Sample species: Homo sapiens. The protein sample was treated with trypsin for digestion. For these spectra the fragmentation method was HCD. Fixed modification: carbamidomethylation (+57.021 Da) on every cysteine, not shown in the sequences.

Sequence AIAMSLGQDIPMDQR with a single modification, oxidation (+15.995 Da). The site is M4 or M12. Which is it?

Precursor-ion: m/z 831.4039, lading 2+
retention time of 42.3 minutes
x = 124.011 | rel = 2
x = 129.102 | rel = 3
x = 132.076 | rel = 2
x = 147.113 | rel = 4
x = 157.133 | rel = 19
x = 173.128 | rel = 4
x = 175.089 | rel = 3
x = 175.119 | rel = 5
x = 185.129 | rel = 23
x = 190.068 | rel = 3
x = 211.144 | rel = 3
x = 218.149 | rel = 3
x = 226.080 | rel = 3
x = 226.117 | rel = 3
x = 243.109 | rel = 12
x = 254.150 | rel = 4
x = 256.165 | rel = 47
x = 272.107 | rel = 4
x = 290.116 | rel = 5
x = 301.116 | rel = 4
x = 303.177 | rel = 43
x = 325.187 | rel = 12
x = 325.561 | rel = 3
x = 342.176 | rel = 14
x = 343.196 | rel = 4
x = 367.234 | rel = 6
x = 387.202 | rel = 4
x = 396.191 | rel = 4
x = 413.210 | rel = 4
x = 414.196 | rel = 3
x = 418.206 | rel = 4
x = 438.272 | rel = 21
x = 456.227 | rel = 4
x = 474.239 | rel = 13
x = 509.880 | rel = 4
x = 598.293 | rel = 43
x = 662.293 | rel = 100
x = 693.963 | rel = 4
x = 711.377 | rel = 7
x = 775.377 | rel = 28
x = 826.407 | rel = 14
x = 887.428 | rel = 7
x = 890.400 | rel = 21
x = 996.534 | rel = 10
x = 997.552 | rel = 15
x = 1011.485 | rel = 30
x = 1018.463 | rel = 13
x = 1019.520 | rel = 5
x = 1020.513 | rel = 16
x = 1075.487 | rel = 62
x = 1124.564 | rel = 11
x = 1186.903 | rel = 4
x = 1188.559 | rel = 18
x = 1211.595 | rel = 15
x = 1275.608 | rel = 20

y5 at 662.293, y6 at 775.377 and y9 at 1075.487: consistent with M12, not with M4. So it is M12: AIAMSLGQDIPM(+15.99)DQR.

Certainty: secure, 99%
Peak identities:
y5: 662.293
y9: 1075.487
b3: 256.165
y5-CH4SO: 598.293
y2: 303.177
y9-CH4SO: 1011.485
y6: 775.377
b2: 185.129
y7: 890.400
y11: 1275.608
a2: 157.133
y10: 1188.559
y11-CH4SO: 1211.595
y7-CH4SO: 826.407
y8: 1018.463
b5: 474.239
y10-CH4SO: 1124.564
y6-CH4SO: 711.377
b9: 887.428
y1: 175.119
int(AMS): 290.116
b5-H2O: 456.227
b4: 387.202
y3: 418.206
int(AMS-H2O): 272.107
int(GQD): 301.116
int(IP): 211.144
int(LGQD): 414.196